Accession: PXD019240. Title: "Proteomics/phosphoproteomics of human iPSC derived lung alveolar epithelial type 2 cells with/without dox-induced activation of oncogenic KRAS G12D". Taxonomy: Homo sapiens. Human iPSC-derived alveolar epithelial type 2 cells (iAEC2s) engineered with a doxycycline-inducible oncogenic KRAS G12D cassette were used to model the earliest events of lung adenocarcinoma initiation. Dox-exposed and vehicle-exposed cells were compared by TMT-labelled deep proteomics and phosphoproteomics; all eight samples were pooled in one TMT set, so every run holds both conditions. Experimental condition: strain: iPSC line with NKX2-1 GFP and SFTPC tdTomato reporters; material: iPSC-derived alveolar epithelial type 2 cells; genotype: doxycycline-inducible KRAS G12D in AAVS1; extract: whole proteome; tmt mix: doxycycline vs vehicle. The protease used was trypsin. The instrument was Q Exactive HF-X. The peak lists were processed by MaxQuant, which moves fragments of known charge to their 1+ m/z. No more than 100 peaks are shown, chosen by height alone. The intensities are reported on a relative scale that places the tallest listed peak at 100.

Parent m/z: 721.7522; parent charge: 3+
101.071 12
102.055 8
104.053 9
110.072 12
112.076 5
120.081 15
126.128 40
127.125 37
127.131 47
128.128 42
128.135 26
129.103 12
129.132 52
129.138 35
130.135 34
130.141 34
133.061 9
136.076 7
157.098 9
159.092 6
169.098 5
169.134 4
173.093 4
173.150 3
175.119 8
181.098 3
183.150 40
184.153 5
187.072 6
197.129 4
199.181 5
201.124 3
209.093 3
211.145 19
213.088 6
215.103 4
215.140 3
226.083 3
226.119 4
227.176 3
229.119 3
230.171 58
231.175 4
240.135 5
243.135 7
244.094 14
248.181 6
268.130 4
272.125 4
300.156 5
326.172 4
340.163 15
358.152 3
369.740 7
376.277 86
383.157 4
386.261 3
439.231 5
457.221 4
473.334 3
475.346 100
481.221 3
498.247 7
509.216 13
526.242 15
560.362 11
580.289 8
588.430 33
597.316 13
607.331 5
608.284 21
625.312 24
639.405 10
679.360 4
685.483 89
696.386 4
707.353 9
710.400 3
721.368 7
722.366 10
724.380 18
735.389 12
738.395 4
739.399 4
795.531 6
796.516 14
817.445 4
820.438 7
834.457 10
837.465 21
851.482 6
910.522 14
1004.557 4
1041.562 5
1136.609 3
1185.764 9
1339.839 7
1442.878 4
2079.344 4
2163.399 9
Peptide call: VPAGNWVLIEGVDQPIVK(tmt) - confident, 99%
Modifications: a TMT 6/10/11-plex tag on K18
Formula: C98[13C]4H164N23[15N]O27
Calculated mass: 2162.2302 Da
Precursor mass error: +2.1 ppm
Cleavages seen: 10 of 17
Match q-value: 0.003
Measured neutral mass: 2162.235 Da
Order taken from the database: V1-P2, A3-N5, I9-G11, V12-Q14
Identified fragments:
  376.28 y1
  475.35 y2
  588.43 y3
  685.48 y4
  197.13 b2
  439.23 b5
  625.31 b6
  724.38 b7
  837.47 b8
  1136.61 b11
  796.52 y5-NH3
  608.28 b6-NH3
  707.35 b7-NH3
  820.44 b8-NH3
  169.13 a2
  597.32 a6
  696.39 a7
  129.10 int(GV-CO)
  157.10 int(GV)
  169.10 int(PA)
  183.15 int(PI-CO)
  187.07 int(EG)
  199.18 int(LI-CO)
  211.15 int(PI)
  215.10 int(VD)
  215.14 int(IE-CO)
  226.12 int(QP)
  227.18 int(LI)
  243.14 int(IE)
  244.09 int(DQ)
  272.13 int(GVD)
  300.16 int(IEG)
  340.16 int(PAGN)
  358.15 int(GNW)
  457.22 int(GNWV)
  526.24 int(PAGNW)
  101.07 Imm-Q
  102.06 Imm-E
  159.09 Imm-W
  230.17 cleaved tag
  126.13 reporter
  127.13 reporter
  127.13 reporter
  128.13 reporter
  128.14 reporter
  129.13 reporter
  129.14 reporter
  130.14 reporter
  130.14 reporter
  184.15 int(PI-CO) M+1
  231.18 cleaved tag M+1